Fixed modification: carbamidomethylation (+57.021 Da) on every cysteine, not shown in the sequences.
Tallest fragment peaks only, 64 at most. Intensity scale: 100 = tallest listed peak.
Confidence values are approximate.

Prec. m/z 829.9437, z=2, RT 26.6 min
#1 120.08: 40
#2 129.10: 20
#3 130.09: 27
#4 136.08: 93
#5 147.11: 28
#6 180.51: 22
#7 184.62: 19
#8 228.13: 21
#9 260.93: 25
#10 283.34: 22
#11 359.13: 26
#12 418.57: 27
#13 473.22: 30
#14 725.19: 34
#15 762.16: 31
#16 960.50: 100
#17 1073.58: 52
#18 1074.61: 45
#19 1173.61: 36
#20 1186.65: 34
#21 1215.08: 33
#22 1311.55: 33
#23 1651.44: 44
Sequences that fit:
  GGLNMLLGVQTDEALK (0.90)
Calculated monoisotopic mass: 1657.8709 Da | Bonds covered: 5 of 15 | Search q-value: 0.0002 | Observed mass: 1657.873 Da
Identified fragments: y1-18 (129.10), y1-17 (130.09), y1 (147.11), b3 (228.13), b5 (473.22), y9 (960.50), y10 (1073.58), y11 (1186.65)

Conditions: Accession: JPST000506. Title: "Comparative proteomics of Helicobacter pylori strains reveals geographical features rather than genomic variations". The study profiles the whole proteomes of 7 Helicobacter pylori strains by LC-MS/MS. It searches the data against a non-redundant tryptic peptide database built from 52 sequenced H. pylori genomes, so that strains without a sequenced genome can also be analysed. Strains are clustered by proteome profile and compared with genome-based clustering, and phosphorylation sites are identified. Digestion was done with trypsin.